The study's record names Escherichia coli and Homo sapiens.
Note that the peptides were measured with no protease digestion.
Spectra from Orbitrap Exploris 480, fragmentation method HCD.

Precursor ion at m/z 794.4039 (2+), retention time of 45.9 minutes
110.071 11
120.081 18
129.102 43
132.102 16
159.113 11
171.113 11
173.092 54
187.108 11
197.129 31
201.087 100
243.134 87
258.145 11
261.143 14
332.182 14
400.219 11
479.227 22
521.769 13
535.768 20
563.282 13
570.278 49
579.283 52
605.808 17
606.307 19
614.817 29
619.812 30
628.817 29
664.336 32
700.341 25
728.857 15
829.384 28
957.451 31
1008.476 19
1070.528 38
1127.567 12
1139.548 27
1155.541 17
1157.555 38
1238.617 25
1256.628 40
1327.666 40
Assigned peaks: y1 (132.102) | y2 (261.143) | y3 (332.182) | b2 (201.087) | b4 (400.219) | b5 (563.282) | b6 (700.341) | b7 (829.384) | b8 (957.451) | b8 2+ (479.227) | b9 (1070.528) | b9 2+ (535.768) | b10 (1157.555) | b10 2+ (579.283) | b11 (1256.628) | b11 2+ (628.817) | b12 (1327.666) | b12 2+ (664.336) | b13 2+ (728.857) | y2-H2O (243.134) | b10-H2O (1139.548) | b10-H2O 2+ (570.278) | b11-H2O (1238.617) | b11-H2O 2+ (619.812) | a2 (173.092) | internal SV-CO (159.113) | internal VA (171.113) | internal SV (187.108) | internal EK (258.145) | immonium H (110.071)
Possible identities:
1) AEKAYHEQLSVAEI (prob. 0.99)
Formula: C70H110N18O24; Calculated mass: 1586.7940 Da; Error: -0.5 ppm; Matched intensity: 80%; Cleavages seen: 11 of 13